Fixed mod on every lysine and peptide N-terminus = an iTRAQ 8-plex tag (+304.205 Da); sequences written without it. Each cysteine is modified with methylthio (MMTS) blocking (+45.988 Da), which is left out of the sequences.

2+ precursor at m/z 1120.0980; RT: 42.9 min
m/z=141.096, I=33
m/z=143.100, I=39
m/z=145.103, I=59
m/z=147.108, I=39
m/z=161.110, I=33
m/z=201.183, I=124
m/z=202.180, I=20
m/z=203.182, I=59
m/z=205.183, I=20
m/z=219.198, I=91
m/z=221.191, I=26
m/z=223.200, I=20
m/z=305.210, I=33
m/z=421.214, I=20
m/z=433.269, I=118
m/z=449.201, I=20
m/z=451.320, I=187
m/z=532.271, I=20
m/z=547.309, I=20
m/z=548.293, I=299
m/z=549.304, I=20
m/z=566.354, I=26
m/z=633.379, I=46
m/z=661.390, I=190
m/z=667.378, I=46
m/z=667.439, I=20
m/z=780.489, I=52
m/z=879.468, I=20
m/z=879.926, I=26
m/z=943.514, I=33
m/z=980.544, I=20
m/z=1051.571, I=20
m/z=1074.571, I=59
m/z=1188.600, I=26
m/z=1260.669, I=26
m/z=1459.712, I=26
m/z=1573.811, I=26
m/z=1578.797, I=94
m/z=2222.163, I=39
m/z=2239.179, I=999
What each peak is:
y1 451.320
y2 566.354
y4 780.489
y6 980.544
y12 1578.797
b1 433.269
b2 548.293
b3 661.390
b6 943.514
b7 1074.571
b8 1188.600
b11 1459.712
a3 633.379
precursor 2239.179
whole tag 305.210
Putative peptide: QDLPNAMNAAEITDK
Confidence in the match: 99%
Runners-up: nothing close
Molecular formula: C81[13C]14H159N25[15N]2O32S; Error: +1.7 ppm; Explained intensity: 71%; Backbone bonds with an ion: 10 of 14; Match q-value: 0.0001; Measured neutral mass: 2238.181 Da; Residues the ladder does not order: P4-A6, A10-E11, I12-T13

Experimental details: This one is from Homo sapiens. Experimental condition: strain: Calu-3; material: cells. Digestion protease: trypsin. The measurements were made on TripleTOF 5600.